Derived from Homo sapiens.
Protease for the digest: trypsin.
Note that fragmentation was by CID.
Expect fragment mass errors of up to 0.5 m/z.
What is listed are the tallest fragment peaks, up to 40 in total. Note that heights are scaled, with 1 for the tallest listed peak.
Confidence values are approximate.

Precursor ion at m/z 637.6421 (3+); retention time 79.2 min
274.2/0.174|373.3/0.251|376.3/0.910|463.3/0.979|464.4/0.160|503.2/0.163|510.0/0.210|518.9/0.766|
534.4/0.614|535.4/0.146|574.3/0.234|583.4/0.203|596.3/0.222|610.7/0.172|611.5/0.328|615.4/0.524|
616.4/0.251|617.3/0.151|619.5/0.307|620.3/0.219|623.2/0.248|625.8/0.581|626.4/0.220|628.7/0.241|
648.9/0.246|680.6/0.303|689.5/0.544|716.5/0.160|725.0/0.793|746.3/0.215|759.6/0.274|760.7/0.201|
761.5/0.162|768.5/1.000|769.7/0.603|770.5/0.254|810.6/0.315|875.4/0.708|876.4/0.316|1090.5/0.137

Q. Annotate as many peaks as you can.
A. 376.3 (y1); 463.3 (y2); 534.4 (y3); 518.9 (y8^2); 583.4 (y9^2); 648.9 (y10^2); 274.2 (b2); 373.3 (b3); 615.4 (b5); 746.3 (b6); 875.4 (b7); 1090.5 (b9); 596.3 (b10^2); 689.5 (b12^2); 725.0 (b13^2); 768.5 (b14^2); 510.0 (y8-18^2); 574.3 (y9-18^2); 680.6 (b12-18^2); 759.6 (b14-18^2); 464.4 (y2 13C); 535.4 (y3 13C); 616.4 (b5 13C); 876.4 (b7 13C)

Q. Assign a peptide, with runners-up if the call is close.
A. SWVNQMESQTGEASK[TMT6plex] [confident, 99%]